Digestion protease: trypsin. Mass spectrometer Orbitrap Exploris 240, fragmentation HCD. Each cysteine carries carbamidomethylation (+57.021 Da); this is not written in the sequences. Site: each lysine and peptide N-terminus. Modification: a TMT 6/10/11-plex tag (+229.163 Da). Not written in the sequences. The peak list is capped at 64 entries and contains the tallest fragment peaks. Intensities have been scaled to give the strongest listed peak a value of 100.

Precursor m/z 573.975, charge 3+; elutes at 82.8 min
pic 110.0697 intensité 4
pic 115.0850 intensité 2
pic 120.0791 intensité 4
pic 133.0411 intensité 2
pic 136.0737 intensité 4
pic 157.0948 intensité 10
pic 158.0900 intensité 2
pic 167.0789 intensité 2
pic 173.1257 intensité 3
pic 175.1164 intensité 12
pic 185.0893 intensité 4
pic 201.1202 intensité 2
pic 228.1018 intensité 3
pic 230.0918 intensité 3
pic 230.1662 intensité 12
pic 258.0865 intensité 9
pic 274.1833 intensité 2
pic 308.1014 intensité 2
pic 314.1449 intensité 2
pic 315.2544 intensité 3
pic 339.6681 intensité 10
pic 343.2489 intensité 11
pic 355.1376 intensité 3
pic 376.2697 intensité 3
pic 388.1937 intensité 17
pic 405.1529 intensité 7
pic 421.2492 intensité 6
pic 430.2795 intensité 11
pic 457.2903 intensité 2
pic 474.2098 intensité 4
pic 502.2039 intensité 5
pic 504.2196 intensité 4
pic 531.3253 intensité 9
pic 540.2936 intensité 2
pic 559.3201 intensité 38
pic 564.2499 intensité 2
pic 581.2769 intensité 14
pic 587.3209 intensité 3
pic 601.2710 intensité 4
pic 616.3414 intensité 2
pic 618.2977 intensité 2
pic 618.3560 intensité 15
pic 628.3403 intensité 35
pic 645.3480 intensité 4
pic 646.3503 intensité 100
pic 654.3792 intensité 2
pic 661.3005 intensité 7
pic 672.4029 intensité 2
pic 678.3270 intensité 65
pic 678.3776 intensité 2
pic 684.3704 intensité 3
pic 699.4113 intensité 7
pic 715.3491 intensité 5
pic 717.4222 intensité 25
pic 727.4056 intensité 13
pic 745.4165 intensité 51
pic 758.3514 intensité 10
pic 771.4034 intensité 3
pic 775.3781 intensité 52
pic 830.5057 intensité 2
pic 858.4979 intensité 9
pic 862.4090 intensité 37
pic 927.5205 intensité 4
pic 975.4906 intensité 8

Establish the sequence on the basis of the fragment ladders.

Given a precursor m/z of 573.975 and a charge of 3+, the neutral mass equals 1718.903 Da.

y ladder, read from the C-terminal end, beginning with water plus a proton (19.018):
y1 175.1164: +156.0986 = R
y2 274.1833: +99.0669 = V
y3 421.2492: +147.0659 = F
y4 581.2769: +160.0277 = C(+57.02)
y5 678.3270: +97.0501 = P
y6 775.3781: +97.0511 = P
y7 862.4090: +87.0309 = S
y8 975.4906: +113.0816 = L/I
Beyond the last y ion, up to the whole peptide (MH+): 744.42 = unidentified residues

b ladder as read from the N-terminus, with a proton (1.007) as the base:
b1 343.2489: +342.2416 = L/I with the terminal +229.16
b2 430.2795: +87.0306 = S
b3 559.3201: +129.0406 = E
b4 646.3503: +87.0302 = S
b5 745.4165: +99.0662 = V
b6 858.4979: +113.0814 = L/I

We match the spectrum to LSESVLSPPCFVR, calculated mass 1718.923 Da. The ladders do not distinguish L from I.

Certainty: secure, 99%
Fragment annotation: 175.1164 (y1); 274.1833 (y2); 421.2492 (y3); 581.2769 (y4); 678.3270 (y5); 339.6681 (y5 2+); 775.3781 (y6); 388.1937 (y6 2+); 862.4090 (y7); 975.4906 (y8); 343.2489 (b1); 430.2795 (b2); 559.3201 (b3); 646.3503 (b4); 745.4165 (b5); 858.4979 (b6); 158.0900 (y1-NH3); 564.2499 (y4-NH3); 661.3005 (y5-NH3); 758.3514 (y6-NH3); 628.3403 (b4-H2O); 727.4056 (b5-H2O); 927.5205 (b7-H2O); 315.2544 (a1); 531.3253 (a3); 618.3560 (a4); 717.4222 (a5); 830.5057 (a6); 157.0948 (internal SP-CO); 167.0789 (internal SP-H2O); 173.1257 (internal LS-CO); 185.0893 (internal SP); 201.1202 (internal LS); 230.0918 (internal PC-CO); 258.0865 (internal PC); 308.1014 (internal CF); 355.1376 (internal PPC); 405.1529 (internal PCF); 502.2039 (internal PPCF); 504.2196 (internal PCFV); 601.2710 (internal PPCFV); 120.0791 (F immonium); 133.0411 (C(cam) immonium); 230.1662 (cleaved tag)